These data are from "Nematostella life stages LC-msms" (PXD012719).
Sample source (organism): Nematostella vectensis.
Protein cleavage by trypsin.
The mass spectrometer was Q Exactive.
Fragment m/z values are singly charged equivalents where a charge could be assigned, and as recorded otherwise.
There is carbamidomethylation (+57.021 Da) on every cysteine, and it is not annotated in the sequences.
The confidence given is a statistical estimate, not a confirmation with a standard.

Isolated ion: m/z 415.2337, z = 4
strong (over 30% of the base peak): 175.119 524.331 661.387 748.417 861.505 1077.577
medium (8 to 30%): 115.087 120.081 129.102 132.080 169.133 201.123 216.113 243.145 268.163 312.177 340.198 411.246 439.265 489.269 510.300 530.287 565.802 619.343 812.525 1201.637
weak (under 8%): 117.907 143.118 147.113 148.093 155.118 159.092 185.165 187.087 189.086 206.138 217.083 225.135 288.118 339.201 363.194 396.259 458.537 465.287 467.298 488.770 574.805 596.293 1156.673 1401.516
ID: [Carbamyl]-KAPVAATDISHLVHR
Conf.: 80%
Alternative assignments: n/a
Observed mass: 1656.906 Da
Fragment matches: y1 at 175.119; int(TD-CO) at 189.086; int(IS) at 201.123; int(TD) at 217.083; b2-H2O at 225.135; b2 at 243.145; int(APV) at 268.163; int(ATD) at 288.118; y2 at 312.177; int(APVA) at 339.201; b3 at 340.198; y3 at 411.246; b4 at 439.265; y8++ at 488.770; b5 at 510.300; y4 at 524.331; y9-H2O++ at 530.287; y10-H2O++ at 565.802; y10++ at 574.805; y5 at 661.387; y6 at 748.417; y7 at 861.505; y9 at 1077.577; y11-H2O at 1201.637